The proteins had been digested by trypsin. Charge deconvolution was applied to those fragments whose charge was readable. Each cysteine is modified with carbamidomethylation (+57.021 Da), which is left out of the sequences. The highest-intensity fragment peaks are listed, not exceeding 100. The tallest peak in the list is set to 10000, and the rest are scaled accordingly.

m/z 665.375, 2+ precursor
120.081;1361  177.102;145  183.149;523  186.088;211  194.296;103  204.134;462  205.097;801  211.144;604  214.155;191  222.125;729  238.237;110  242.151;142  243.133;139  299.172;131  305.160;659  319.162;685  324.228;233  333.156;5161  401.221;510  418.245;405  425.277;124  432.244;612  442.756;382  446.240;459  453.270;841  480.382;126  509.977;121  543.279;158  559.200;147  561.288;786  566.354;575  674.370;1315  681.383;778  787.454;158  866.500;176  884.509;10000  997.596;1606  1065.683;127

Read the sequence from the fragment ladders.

In neutral form, the 2+ precursor at m/z 665.375 has a mass of 1328.735 Da.

From the C-terminus, the y series, with water plus one proton (19.018) as its origin:
y2 204.134: +185.116 = a gap that could be G + K
y3 319.162: +115.028 = D
y4 432.244: +113.082 = L/I
y5 561.288: +129.044 = E
y6 674.370: +113.082 = L/I
y7 787.454: +113.084 = L/I
y8 884.509: +97.055 = P
y9 997.596: +113.087 = L/I
Step from the last y ion to MH+: 332.15 = an unassigned stretch

We read the b series from the N-terminus, starting from a proton (1.007):
b2 205.097: +204.090 = a gap that could be F + G
b3 333.156: +128.059 = Q
b4 446.240: +113.084 = L/I

That gives {204.090}QLPLLELD{185.116}; these steps do not settle the rest. L = Leu or Ile.

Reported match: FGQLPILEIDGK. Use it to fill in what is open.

Gap 204.090 -> FG (204.090)
Gap 185.116 -> GK (185.116)
Calculated mass 1328.734 Da; observed 1328.735 Da.

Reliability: 0.99
Peak labels:
ion	m/z
imm F	120.08
a2	177.10
internal LP-CO	183.15
internal GQ	186.09
y2	204.13
b2	205.10
internal LP	211.14
internal QL-CO	214.16
internal QL	242.15
internal LE	243.13
internal GQL	299.17
a3	305.16
y3	319.16
internal LPI	324.23
b3	333.16
a4	418.25
y4	432.24
y8++	442.76
b4	446.24
internal PILE	453.27
y5-H2O	543.28
y5	561.29
internal PILEI	566.35
y6	674.37
internal PILEID	681.38
y7	787.45
y8-H2O	866.50
y8	884.51
y9	997.60